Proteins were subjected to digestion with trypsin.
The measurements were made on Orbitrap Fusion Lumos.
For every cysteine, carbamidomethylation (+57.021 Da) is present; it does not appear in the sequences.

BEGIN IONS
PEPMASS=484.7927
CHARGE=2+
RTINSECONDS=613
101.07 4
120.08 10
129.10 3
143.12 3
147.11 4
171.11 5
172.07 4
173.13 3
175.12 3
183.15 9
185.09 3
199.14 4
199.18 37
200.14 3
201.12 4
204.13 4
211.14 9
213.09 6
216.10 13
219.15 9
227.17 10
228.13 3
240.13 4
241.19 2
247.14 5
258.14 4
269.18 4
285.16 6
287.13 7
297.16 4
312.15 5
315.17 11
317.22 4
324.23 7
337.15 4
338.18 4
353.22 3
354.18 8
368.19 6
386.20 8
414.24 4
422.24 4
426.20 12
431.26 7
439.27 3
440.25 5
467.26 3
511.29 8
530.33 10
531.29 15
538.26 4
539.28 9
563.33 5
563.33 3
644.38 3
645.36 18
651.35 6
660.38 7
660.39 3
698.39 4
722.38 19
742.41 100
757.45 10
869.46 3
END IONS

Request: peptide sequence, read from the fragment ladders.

Precursor neutral mass is 967.571 Da (m/z 484.7927, charge state 2+).

Here is the y series, read from the C-terminus and starting from water plus a proton (19.018):
y1 147.11: +128.09 = K
y2 204.13: +57.02 = G
y3 317.22: +113.09 = L/I
y4 431.26: +114.04 = N
y5 530.33: +99.07 = V
y6 645.36: +115.03 = D
y7 742.41: +97.05 = P
The gap from the last y ion to the whole peptide (MH+) is 226.17, which corresponds to possibly L/I + L/I

b ions, from the N-terminus, starting at a proton (1.007):
b2 227.17: +226.16 = possibly L/I + L/I
b3 324.23: +97.06 = P

Putting the steps together: {226.16}PDVNLGK. This is not a full sequence. Any L could be I.

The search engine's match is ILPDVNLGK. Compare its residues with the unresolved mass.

IL accounts for the 226.16 gap (calc. 226.168).
Whole peptide: calculated 967.570 Da, measured 967.571.

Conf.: 99%
Annotated peaks: 147.11: y1+ +K | 204.13: y2+ +G | 317.22: y3+ +L | 431.26: y4+ +N | 530.33: y5+ +V | 645.36: y6+ +D | 742.41: y7+ +P | 227.17: b2+ +IL | 324.23: b3+ +P | 129.10: y1-H2O+ | 414.24: y4-NH3+ | 199.18: a2+ | 143.12: internal LG-CO | 171.11: internal LG | 183.15: internal LP-CO | 185.09: internal PD-CO | 200.14: internal NL-CO | 211.14: internal LP | 213.09: internal PD | 228.13: internal NL | 285.16: internal NLG | 312.15: internal PDV | 426.20: internal PDVN | 539.28: internal PDVNL